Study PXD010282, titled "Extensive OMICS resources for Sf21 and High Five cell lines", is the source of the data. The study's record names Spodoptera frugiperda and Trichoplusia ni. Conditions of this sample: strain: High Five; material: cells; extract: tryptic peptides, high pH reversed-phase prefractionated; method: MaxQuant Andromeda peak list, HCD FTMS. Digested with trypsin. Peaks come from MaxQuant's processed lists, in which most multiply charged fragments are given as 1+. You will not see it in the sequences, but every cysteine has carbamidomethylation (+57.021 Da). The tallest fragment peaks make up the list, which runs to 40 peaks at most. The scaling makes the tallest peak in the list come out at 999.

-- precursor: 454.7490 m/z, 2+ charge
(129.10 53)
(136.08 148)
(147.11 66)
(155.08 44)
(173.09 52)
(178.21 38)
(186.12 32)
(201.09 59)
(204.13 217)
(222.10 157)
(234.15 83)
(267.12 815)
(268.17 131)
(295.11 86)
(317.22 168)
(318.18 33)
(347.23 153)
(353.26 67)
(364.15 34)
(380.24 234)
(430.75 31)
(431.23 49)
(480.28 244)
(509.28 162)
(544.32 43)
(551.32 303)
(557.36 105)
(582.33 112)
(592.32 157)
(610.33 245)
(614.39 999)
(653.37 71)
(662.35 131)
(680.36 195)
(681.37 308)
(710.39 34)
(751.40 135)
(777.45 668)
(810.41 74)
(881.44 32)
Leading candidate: MYGPIISK
Confidence in the match: very strong
Not ruled out: nothing close
Elemental formula: C42H69N9O11S
Share of listed intensity explained: 50%
Bond coverage: 6 of 7
Observed mass: 907.483 Da
Explained peaks: 129.10 is y1-H2O, 136.08 is immonium Y, 147.11 is y1, 155.08 is int(GP), 234.15 is y2, 267.12 is a2, 268.17 is int(GPI), 295.11 is b2, 347.23 is y3, 431.23 is int(YGPI), 557.36 is y5, 614.39 is y6, 777.45 is y7